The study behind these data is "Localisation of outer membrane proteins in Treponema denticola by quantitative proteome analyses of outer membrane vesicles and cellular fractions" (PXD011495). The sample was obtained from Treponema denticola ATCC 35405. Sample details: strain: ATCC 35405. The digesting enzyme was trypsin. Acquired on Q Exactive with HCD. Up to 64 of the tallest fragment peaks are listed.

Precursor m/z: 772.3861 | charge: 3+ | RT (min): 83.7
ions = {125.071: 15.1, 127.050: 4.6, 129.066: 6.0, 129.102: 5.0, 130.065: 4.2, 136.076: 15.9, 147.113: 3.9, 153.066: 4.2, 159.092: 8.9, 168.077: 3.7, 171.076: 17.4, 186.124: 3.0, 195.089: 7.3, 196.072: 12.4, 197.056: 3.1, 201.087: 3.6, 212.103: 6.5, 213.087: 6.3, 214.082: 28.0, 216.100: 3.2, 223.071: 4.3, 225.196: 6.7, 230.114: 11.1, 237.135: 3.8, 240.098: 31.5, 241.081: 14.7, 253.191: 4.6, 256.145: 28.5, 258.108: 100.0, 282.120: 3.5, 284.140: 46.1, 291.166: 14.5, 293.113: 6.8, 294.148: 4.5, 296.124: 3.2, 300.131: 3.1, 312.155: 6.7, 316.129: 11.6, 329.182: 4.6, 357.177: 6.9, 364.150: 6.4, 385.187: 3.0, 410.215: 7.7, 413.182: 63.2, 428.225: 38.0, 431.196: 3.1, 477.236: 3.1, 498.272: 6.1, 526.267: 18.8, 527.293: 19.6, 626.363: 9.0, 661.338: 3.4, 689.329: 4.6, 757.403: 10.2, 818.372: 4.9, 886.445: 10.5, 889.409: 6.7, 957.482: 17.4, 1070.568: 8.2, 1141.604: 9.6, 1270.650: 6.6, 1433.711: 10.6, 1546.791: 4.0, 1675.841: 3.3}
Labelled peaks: y1 +K (147.11), y3 +GS (291.17), y4 +H (428.23), y5 +V (527.29), y6 +V (626.36), y7 +M (757.40), y8 +E (886.45), y9 +A (957.48), y10 +L (1070.57), y11 +A (1141.60), y12 +E (1270.65), y13 +Y (1433.71), y14 +I (1546.79), y15 +E (1675.84), b2 +[Acetyl]-TN (258.11), b3 +V (357.18), y1-H2O (129.10), y4-H2O (410.22), b2-H2O (240.10), b2-NH3 (241.08), a2 (230.11), a3 (329.18), internal HG (195.09), internal EA (201.09), internal VH (237.14), internal PW-CO (256.15), internal HGS (282.12), internal PW (284.14), internal YE (293.11), internal WE (316.13), internal YEA (364.15), internal PWE (413.18), internal AEMV (431.20), internal IYEA (477.24), internal PWEI (526.27), internal PWEIY (689.33), internal PWEIYE (818.37), imm Y (136.08), imm W (159.09)
Candidate: [Acetyl]-TNVPWEIYEALAEMVVHGSK
P(correct): 80%
Neutral mass: 2314.136 Da